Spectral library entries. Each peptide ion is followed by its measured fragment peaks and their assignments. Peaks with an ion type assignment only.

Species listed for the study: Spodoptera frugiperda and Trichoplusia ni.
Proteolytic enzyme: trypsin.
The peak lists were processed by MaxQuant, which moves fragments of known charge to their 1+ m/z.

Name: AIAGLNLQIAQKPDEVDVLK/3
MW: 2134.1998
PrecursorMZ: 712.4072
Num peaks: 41
129.102 10 y1-H2O
130.087 2 y1-NH3
147.113 12 y1
157.134 100 a2
185.129 45 b2
200.103 2 internal-AQ
200.140 3 internal-LN-CO
214.156 2 internal-LQ-CO
228.135 9 internal-LN
242.150 14 internal-LQ
256.167 3 b3
260.198 13 y2
285.156 8 internal-GLN
285.192 4 a4
313.190 12 b4
342.132 2 internal-PDE
359.267 8 y3
441.282 5 internal-IAQK
469.276 14 internal-LNLQ
474.296 4 y4
522.298 3 b6-H2O
621.343 7 y11 2+
677.890 4 y12 2+
702.404 4 y6
733.402 8 y13-NH3 2+
741.917 4 y13 2+
846.956 3 y15-NH3 2+
896.480 3 y8-H2O
914.485 71 y8
1042.595 19 y9
1153.616 13 y10-NH3
1170.649 10 y10
1241.673 49 y11
1336.736 3 y12-H2O
1354.773 13 y12
1465.800 4 y13-NH3
1595.916 23 y14
1709.958 35 y15
1880.048 40 y17
1934.069 11 y18-NH3
1951.084 87 y18
Probability correct: 0.99